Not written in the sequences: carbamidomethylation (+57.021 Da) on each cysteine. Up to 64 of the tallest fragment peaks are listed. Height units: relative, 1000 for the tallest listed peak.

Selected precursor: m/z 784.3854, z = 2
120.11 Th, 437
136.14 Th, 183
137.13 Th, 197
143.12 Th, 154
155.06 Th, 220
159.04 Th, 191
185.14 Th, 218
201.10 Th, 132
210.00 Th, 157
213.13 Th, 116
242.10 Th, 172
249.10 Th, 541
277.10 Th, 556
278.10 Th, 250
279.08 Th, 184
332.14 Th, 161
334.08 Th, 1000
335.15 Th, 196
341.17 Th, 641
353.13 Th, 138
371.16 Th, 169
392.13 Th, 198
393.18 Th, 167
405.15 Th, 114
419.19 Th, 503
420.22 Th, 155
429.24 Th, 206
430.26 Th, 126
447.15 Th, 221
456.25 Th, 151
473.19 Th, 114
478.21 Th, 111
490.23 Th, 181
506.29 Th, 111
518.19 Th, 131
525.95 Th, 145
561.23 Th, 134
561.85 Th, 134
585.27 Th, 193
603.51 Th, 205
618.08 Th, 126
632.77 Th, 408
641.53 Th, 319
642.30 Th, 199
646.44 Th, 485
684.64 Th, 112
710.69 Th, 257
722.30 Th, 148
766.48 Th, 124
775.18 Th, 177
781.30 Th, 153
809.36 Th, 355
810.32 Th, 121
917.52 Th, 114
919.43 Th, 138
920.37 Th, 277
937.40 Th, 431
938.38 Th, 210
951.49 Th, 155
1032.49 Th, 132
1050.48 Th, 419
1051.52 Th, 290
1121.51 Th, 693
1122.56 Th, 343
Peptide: FEGIAIQSHEDWK(+8)
Confidence in the match: 99%
Theoretical neutral mass: 1566.7558 Da
Error: +0.3 ppm
Intensity explained: 61%
Bonds covered: 11 of 12
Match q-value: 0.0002
Precursor neutral mass: 1566.756 Da
Order taken from the database: F1-E2
Identified fragments:
137.13: y1-H2O
155.06: y1
159.04: immonium W
249.10: a2
277.10: b2
334.08: b3
341.17: y2
405.15: y6²⁺
419.19: a4
429.24: b4-H2O
447.15: b4
456.25: y3
490.23: a5
518.19: b5
525.95: y8²⁺
561.23: y9²⁺
585.27: y4
618.08: y10²⁺
646.44: y11²⁺
722.30: y5
809.36: y6
810.32: y6+i
919.43: y7-H2O
920.37: y7-NH3
937.40: y7
938.38: y7+i
1032.49: y8-H2O
1050.48: y8
1051.52: y8+i
1121.51: y9
1122.56: y9+i

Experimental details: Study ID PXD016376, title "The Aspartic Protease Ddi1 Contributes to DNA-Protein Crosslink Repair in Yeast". This one is from Saccharomyces cerevisiae. enzyme=trypsin. Run on Orbitrap Fusion, fragmented with HCD. The fragment scans are low resolution (about ±0.5 m/z).